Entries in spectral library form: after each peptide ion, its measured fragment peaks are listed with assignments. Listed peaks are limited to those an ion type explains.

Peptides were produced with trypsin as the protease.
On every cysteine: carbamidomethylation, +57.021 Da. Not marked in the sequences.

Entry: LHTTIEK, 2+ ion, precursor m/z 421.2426
74.060  5 (imm. T); 84.044  7 (imm. E-H2O); 84.081  54 (imm. K-NH3); 86.096  100 (imm. L/I); 102.055  16 (imm. E)
110.071  53 (imm. H); 129.102  50 (y1-H2O); 130.086  46 (y1-NH3); 147.113  52 (y1); 223.154  26 (a2)
239.113  6 (internal HT); 251.150  71 (b2); 258.144  27 (y2-H2O); 276.153  19 (y2); 352.198  5 (b3)
355.694  56 (y6-H2O²⁺); 364.700  62 (y6²⁺); 389.239  6 (y3); 412.237  16 (prec-H2O²⁺); 453.247  5 (b4)
490.287  11 (y4); 591.333  42 (y5)
Confidence in the match: near certain, 99%

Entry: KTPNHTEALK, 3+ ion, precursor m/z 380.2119
84.044  4 (imm. E-H2O); 84.081  100 (imm. K-NH3); 86.096  18 (imm. L/I); 87.055  4 (imm. N); 110.071  31 (imm. H)
129.102  60 (y1-H2O); 130.086  25 (y1-NH3); 147.113  23 (y1); 212.139  3 (b2-H2O); 260.196  3 (y2)
302.134  3 (internal TEA); 331.233  4 (y3); 406.714  3 (y7²⁺); 446.236  8 (y8-H2O²⁺); 455.243  10 (y8²⁺)
505.767  4 (y9²⁺); 561.322  5 (y5); 650.289  3 (internal PNHTEA); 698.387  4 (y6); 812.418  3 (y7)
Confidence in the match: near certain, 99%

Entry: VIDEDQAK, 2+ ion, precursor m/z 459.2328
72.081  96 (imm. V); 84.045  4 (imm. E-H2O); 84.081  21 (imm. K-NH3); 86.096  97 (imm. L/I); 101.071  11 (imm. Q)
102.055  3 (imm. E); 129.102  34 (y1-H2O); 147.113  13 (y1); 185.165  100 (a2); 201.124  5 (y2-NH3)
213.160  16 (b2); 218.150  6 (y2); 244.093  4 (internal DQ); 245.076  4 (internal DE); 329.182  11 (y3-NH3)
346.209  12 (y3); 461.236  5 (y4); 590.274  11 (y5); 705.305  46 (y6); 818.391  5 (y7)
Confidence in the match: near certain, 99%

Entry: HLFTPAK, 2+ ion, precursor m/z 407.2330
147.114  30 (y1); 223.157  90 (a2); 251.147  84 (b2); 297.192  23 (y3-H2O); 315.201  100 (y3)
380.211  57 (b3-H2O); 398.222  71 (b3); 481.257  55 (b4-H2O); 563.316  83 (y5); 649.343  21 (b6-H2O)
667.360  43 (b6); 676.407  71 (y6)
Confidence in the match: near certain, 98%